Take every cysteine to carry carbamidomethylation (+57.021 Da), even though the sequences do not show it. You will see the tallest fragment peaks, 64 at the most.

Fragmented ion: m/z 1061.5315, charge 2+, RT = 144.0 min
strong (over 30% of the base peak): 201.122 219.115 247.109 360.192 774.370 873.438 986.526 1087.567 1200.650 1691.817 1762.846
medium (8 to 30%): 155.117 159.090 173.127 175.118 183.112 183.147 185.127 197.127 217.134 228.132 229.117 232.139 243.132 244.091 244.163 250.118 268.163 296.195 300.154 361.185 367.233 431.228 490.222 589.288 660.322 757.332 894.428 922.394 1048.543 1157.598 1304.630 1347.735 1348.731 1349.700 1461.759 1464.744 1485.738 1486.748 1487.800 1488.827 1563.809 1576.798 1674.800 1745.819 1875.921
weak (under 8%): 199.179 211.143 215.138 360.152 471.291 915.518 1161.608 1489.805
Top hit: M[Oxidation]VLADDNFISIVGAVEEGRA
Posterior probability: 90%
Modifications: oxidation on M1; Molecular formula: C91H148N24O32S; Explained intensity: 59%; Bonds covered: 9 of 19; Measured neutral mass: 2121.048 Da; Order taken from the database: M1-V2, S10-A14, V15-A20
Peak annotations: {"y(6)": 660.322, "y(11)": 1087.567, "y(12)": 1200.650, "y(13)": 1347.735, "y(14)": 1461.759, "y(15)": 1576.798, "y(16)": 1691.817, "y(17)": 1762.846, "y(18)": 1875.921, "b(2)": 247.109, "b(3)": 360.192, "b(4)": 431.228, "b(8)": 922.394, "y(16)-NH3": 1674.800, "y(17)-NH3": 1745.819, "b(2)-CH4SO": 183.112, "b(3)-CH4SO": 296.195, "b(4)-CH4SO": 367.233, "a(2)": 219.115, "internal-IS-CO": 173.127, "internal-LA": 185.127, "internal-IS": 201.122, "internal-VGA": 228.132, "internal-VE": 229.117, "internal-LAD": 300.154, "y(13) isotope": 1348.731}

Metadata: Protease for the digest: trypsin. Source instrument: Q Exactive.